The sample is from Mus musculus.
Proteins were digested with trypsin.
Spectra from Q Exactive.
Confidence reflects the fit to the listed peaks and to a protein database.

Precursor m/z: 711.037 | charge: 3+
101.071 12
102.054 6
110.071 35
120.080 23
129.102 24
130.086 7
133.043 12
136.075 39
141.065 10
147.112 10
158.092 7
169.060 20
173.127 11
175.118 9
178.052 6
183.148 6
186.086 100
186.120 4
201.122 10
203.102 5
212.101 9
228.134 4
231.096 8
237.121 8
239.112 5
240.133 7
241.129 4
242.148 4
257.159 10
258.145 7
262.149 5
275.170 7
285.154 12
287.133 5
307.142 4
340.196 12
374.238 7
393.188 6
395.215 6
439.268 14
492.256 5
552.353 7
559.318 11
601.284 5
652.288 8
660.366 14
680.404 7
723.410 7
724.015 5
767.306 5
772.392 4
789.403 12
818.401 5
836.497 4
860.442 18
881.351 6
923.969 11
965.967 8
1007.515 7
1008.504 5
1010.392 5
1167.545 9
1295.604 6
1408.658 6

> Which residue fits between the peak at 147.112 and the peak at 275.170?
The distance between the peaks is 128.058, which fits the residue mass of glutamine (Q), 128.059.

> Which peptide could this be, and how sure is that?
ANVPNKVIQC[Carbamidomethyl]FAETGQVQK, 0.99

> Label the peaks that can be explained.
y1 at 147.112, y2 at 275.170, y3 at 374.238, y5 at 559.318, y6 at 660.366, y7 at 789.403, y8 at 860.442, y9 at 1007.515, y10 at 1167.545, y11 at 1295.604, y16(2+) at 923.969, b2 at 186.086, b3 at 285.154, b7 at 723.410, b8 at 836.497, y1-18 at 129.102, y1-17 at 130.086, y2-17 at 258.145, y7-17 at 772.392, b2-17 at 169.060, a2 at 158.092, a3 at 257.159, internal-ET-28 at 203.102, internal-PN at 212.101, internal-QV at 228.134, internal-ET at 231.096, internal-IQ at 242.148, internal-TGQ at 287.133, internal-PNK at 340.196, internal-VPNK at 439.268, internal-PNKVIQ at 680.404, immonium Q at 101.071, immonium E at 102.054, immonium F at 120.080, immonium C(cam) at 133.043